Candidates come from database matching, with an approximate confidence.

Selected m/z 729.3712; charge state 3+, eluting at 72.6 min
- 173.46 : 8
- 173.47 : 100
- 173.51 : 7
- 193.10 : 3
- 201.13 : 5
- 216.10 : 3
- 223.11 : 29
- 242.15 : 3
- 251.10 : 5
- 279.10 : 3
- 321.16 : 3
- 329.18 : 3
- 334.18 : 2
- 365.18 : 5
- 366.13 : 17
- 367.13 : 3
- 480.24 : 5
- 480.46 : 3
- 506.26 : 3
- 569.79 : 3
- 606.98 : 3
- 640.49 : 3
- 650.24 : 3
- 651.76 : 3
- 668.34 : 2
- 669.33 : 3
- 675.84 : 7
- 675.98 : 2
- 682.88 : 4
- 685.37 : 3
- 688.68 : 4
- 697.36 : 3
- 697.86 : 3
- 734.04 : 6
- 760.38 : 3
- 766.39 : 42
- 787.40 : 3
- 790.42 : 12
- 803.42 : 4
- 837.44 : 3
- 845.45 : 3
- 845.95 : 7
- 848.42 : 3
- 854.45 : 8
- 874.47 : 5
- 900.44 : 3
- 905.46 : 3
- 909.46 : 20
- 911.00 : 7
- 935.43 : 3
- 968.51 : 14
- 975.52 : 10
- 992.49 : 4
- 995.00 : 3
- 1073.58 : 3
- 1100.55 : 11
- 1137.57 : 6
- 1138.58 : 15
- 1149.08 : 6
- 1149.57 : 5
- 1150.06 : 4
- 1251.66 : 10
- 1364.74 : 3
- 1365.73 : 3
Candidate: SYDLQSQILYTADGKENLK, almost certain
PTMs: none | Molecular formula: C96H152N24O34 | Calculated mass: 2185.0903 Da | Bonds covered: 10 of 18 | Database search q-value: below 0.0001
Peak labels:
223.11 → a(2)
251.10 → b(2)
329.18 → int(LQS)
366.13 → b(3)
569.79 → y(10)++
682.88 → y(12)++
790.42 → y(14)++
803.42 → y(7)
845.45 → y(15)-H2O++
845.95 → y(15)-NH3++
854.45 → y(15)++
874.47 → y(8)
911.00 → y(16)++
968.51 → y(17)++
975.52 → y(9)
1138.58 → y(10)
1251.66 → y(11)
1364.74 → y(12)
1365.73 → y(12) iso1

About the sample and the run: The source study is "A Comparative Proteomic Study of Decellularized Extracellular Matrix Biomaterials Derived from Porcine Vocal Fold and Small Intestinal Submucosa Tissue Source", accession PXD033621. This sample is of Sus scrofa origin. The protease used was trypsin. The measurements were made on Orbitrap Fusion.